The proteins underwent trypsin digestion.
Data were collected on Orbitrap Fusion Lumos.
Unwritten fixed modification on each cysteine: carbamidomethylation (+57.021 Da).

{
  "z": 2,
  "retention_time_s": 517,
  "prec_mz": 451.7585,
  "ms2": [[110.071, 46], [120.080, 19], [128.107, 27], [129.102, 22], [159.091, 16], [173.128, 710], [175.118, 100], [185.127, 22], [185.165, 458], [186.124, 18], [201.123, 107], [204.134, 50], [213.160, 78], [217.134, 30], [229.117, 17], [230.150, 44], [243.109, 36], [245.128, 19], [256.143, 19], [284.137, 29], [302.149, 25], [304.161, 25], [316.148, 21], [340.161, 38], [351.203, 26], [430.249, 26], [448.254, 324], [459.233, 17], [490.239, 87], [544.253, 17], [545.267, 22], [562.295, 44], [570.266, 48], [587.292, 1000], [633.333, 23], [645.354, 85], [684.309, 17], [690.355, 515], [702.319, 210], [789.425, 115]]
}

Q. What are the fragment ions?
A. 204.134 (y2+ +GK), 351.203 (y3+ +F), 448.254 (y4+ +P), 562.295 (y5+ +N), 633.333 (y6+ +A), 690.355 (y7+ +G), 789.425 (y8+ +V), 213.160 (b2+ +LV), 129.102 (y1-H2O+), 186.124 (y2-H2O+), 545.267 (y5-NH3+), 185.165 (a2+), 243.109 (internal GAN), 302.149 (internal PFG), 340.161 (internal GANP), 120.080 (imm. F)

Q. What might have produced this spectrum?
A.
#1 LVGANPFGK, probability 99%

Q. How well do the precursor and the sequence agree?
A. Theoretical m/z 451.7584; mass error +0.3 ppm.

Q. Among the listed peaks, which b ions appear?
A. b2.

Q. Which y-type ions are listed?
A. y2, y3, y4, y5, y6, y7 and y8.

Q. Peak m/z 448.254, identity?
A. It is y4+ at m/z 448.254: the last 4 residues (PFGK), charge 1+.